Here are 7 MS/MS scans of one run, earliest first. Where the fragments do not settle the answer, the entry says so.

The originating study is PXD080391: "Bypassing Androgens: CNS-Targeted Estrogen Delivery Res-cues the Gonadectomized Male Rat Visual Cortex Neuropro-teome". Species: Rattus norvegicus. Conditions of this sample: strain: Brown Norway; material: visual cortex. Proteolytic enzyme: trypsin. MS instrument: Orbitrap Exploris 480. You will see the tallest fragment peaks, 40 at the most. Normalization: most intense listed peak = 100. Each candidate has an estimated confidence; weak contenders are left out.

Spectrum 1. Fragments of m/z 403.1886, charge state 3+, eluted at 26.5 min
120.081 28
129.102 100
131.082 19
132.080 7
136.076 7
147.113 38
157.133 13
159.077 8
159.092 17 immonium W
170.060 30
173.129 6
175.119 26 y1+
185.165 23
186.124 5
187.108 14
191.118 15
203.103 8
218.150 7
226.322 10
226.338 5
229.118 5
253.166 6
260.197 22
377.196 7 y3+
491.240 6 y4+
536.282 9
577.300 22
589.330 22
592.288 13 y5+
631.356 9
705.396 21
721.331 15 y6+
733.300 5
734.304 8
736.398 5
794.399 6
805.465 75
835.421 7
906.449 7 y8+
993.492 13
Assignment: WDGKETNCVR (90%)

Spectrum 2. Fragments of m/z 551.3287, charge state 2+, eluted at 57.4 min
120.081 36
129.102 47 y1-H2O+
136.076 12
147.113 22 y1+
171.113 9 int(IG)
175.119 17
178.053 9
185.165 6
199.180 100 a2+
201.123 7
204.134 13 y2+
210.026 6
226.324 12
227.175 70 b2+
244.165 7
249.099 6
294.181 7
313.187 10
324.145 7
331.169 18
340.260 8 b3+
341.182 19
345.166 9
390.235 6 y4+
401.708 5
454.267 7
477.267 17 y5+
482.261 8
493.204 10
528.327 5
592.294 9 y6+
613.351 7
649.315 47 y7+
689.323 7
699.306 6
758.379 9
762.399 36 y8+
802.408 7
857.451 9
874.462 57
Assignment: ILIIGN[Deamidated]SSVGK (30%); or LLIIGN[Deamidated]SSVGK (30%); or LLLIGN[Deamidated]SSVGK (30%)

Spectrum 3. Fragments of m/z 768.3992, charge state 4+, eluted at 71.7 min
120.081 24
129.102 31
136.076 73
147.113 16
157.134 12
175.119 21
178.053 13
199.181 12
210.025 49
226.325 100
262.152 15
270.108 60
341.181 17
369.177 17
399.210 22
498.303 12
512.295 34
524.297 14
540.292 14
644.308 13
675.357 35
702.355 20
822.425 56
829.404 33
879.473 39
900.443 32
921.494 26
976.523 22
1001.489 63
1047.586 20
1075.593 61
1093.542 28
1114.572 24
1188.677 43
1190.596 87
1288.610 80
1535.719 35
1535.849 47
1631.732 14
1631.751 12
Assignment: unknown

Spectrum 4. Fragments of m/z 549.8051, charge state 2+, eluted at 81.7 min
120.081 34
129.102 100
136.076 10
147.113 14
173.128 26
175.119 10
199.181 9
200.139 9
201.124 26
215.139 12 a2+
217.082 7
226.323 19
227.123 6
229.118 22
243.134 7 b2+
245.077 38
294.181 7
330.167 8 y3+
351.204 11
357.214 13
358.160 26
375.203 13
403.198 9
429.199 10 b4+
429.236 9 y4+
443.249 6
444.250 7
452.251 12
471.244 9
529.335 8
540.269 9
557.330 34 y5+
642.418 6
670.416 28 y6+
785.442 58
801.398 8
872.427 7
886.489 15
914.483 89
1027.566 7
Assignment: LEGEIKVPDV (90%)

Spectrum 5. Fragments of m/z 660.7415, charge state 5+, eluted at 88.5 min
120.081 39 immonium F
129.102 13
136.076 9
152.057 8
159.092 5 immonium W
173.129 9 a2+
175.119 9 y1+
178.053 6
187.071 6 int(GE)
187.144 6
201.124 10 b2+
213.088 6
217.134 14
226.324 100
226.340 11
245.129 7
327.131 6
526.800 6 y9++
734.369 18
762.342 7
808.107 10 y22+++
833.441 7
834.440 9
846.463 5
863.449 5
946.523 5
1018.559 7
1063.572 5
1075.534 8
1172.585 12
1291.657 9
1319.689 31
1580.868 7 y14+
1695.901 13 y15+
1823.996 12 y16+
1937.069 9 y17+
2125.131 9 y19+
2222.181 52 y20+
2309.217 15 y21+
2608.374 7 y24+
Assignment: VTN[Deamidated]GAFTGEISPGMIKDLGATWVVLGHSERR (80%)

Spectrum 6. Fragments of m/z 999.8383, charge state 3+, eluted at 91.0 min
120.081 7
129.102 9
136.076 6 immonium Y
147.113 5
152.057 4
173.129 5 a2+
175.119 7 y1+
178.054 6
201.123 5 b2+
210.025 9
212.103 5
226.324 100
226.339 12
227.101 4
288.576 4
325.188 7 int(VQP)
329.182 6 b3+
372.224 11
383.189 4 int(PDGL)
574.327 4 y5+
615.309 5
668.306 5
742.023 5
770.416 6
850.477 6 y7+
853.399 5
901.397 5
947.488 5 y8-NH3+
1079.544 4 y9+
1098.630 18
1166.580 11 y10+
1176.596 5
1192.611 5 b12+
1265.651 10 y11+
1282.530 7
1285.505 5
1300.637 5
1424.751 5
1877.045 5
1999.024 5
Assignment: TVQPVPMGPDGLPVDASAVSN[Deamidated]NYIQTLGR (50%); or TVQPVPMGPDGLPVDASAVSNN[Deamidated]YIQTLGR (40%)

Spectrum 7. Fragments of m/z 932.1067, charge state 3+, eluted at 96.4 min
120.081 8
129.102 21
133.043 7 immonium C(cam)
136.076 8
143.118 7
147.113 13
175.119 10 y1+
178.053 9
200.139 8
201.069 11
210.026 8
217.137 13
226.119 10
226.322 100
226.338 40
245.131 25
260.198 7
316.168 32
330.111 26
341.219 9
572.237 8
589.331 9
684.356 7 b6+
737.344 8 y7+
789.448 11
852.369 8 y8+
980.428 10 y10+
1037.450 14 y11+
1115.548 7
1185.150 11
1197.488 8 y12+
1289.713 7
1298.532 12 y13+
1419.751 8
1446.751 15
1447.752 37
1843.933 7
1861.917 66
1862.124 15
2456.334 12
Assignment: VLEDNLLPGAIC[Carbamidomethyl]SLTC[Carbamidomethyl]GGADMGTAMAR via the M+1 peak (90%)